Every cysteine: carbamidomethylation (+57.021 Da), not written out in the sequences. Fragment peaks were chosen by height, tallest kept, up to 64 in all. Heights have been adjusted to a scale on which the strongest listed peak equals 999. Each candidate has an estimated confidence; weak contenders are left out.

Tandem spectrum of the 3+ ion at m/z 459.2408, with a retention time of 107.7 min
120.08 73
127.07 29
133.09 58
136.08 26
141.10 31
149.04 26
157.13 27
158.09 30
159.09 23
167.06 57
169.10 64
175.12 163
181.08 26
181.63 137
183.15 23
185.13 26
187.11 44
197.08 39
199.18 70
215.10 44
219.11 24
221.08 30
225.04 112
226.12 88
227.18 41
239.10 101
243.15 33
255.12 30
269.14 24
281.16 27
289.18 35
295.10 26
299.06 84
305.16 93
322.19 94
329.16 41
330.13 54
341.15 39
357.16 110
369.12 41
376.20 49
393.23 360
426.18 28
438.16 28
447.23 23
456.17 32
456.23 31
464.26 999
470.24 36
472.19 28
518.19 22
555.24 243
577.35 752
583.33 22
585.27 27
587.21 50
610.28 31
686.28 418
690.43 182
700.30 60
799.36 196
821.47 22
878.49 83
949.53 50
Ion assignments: 175.12 y1, 322.19 y2, 393.23 y3, 464.26 y4, 577.35 y5, 289.18 y5++, 690.43 y6, 821.47 y7, 878.49 y8, 949.53 y9, 215.10 b2, 330.13 b3, 555.24 b6, 686.28 b7, 799.36 b8, 158.09 y1-NH3, 305.16 y2-NH3, 376.20 y3-NH3, 447.23 y4-NH3, 187.11 a2, 141.10 internal PA-CO, 157.13 internal LA-CO, 169.10 internal PA, 185.13 internal LA, 199.18 internal LL-CO, 219.11 internal AF, 226.12 internal PAG, 227.18 internal LL, 341.15 internal DPAG, 357.16 internal PAGM, 470.24 internal PAGML, 583.33 internal PAGMLL, 120.08 imm(F)
Peptide call: VDDPAGMLLAAFR (prob. 99%)
Modifications: none | Molecular formula: C61H98N16O18S | Calculated monoisotopic mass: 1374.6966 Da | Mass error: +2.9 ppm | Bonds covered: 11 of 12 | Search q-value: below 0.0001 | Measured neutral mass: 1374.701 Da | Residues the ladder does not order: V1-D2

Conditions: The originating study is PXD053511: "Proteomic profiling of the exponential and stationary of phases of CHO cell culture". The sample is from Cricetulus griseus. Experimental condition: strain: CHO-K1GS (non-antibody producing); material: cell pellet; medium: CD FortiCHO with 4 mM L-glutamine; treatment: cycloheximide before harvest; dose: 100 µg/ml for 5 min; time: 96 h (exponential phase). Proteolytic enzyme: trypsin. Mass spectrometer: Orbitrap Eclipse. Fragmentation method: HCD.